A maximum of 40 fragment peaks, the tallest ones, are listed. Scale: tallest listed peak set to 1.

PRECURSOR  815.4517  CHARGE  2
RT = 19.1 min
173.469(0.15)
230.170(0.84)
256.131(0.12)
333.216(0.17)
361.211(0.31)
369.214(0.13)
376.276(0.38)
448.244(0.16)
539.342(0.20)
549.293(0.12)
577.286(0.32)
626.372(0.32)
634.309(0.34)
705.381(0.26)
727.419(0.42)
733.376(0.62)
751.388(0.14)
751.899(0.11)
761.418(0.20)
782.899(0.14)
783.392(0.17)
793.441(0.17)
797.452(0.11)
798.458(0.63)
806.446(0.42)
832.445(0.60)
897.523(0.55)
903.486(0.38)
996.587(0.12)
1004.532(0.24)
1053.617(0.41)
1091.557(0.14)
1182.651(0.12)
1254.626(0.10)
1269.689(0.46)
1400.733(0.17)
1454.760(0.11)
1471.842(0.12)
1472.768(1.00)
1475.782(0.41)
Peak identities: y1 (376.276), y2 (539.342), y3 (626.372), y4 (727.419), y5 (798.458), y6 (897.523), y7 (996.587), y8 (1053.617), y9 (1182.651), y10 (1269.689), b1 (361.211), b2 (448.244), b3 (577.286), b4 (634.309), b5 (733.376), b6 (832.445), b7 (903.486), b8 (1004.532), b9 (1091.557), b10 (1254.626), a1 (333.216), a3 (549.293), a5 (705.381), precursor-18^2+ (806.446), intact tag (230.170)
Leading candidate: [TMT6plex]-MSEGVVATSYK[TMT6plex]
Estimated confidence: very high, 99%
Also possible: none found
Chemical formula: C66[13C]8H122N14[15N]2O22S; Theoretical neutral mass: 1628.8849 Da; Precursor mass error: +2.4 ppm; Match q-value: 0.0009; Source protein: H/ACA ribonucleoprotein complex subunit (CHLRE_13g567850v5, A0A2K3CZF8); Precursor neutral mass: 1628.889 Da; Residues the ladder does not order: none

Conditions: The sample derives from Chlamydomonas reinhardtii. Sample details: material: extracellular vesicles from culture medium. Proteins were proteolysed with trypsin. Tandem mass spectra were obtained on Orbitrap Fusion by means of HCD fragmentation.